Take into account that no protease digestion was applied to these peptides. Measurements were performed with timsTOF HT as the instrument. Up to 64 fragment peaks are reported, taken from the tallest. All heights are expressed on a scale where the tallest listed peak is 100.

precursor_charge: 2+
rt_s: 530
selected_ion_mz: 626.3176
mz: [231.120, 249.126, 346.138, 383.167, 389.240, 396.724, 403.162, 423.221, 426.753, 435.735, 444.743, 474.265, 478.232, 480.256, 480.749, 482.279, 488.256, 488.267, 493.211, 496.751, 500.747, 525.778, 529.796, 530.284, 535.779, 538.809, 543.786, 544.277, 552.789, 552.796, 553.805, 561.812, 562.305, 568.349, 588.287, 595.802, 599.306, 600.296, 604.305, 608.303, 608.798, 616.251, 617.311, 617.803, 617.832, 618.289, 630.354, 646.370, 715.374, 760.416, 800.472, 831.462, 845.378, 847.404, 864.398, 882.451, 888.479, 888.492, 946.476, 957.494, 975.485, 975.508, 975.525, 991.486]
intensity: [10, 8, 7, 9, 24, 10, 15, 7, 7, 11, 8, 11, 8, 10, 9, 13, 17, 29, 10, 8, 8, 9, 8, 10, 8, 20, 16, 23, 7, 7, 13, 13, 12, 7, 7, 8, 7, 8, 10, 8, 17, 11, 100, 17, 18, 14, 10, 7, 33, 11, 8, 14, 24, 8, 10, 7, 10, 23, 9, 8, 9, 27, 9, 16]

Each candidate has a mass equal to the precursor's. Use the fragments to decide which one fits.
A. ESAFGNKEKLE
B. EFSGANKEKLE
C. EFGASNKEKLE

Best fit: B

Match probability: 99%
Peaks accounted for:
617.311  p-H2O++
975.508  y9
845.378  b8-H2O
389.240  y3
544.277  b10-NH3++
488.256  y9++
617.803  p-NH3++
543.786  b10-H2O++
991.486  b9
403.162  b4-H2O
831.462  y7
435.735  y8-H2O++
760.416  y6
888.479  y8
444.743  y8++
249.126  a2
957.494  y9-H2O
552.789  b10++
346.138  b3-H2O
646.370  y5